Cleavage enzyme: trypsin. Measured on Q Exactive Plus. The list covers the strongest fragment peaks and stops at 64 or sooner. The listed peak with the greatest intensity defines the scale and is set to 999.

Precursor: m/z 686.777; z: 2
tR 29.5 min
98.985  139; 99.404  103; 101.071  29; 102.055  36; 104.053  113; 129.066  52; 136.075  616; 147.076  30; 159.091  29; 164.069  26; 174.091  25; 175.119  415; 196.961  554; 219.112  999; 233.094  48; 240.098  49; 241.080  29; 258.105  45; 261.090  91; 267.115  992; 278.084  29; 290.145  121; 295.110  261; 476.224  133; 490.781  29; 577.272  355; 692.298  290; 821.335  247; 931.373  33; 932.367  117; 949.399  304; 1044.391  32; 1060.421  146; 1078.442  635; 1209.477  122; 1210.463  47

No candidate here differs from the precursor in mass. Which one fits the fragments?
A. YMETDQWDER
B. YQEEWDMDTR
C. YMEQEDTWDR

Option C. Totals of matched b and y ions: 5 for A, 2 for B and 10 for C.

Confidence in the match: 99%
Identified fragments: 101.071 [imm Q], 102.055 [imm E], 104.053 [imm M], 136.075 [imm Y], 159.091 [imm W], 175.119 [y1], 233.094 [int ME-28], 240.098 [int EQ-18], 258.105 [int EQ], 261.090 [int ME], 267.115 [a2], 290.145 [y2], 295.110 [b2], 476.224 [y3], 577.272 [y4], 692.298 [y5], 821.335 [y6], 932.367 [y7-17], 949.399 [y7], 1060.421 [y8-18], 1078.442 [y8], 1209.477 [y9]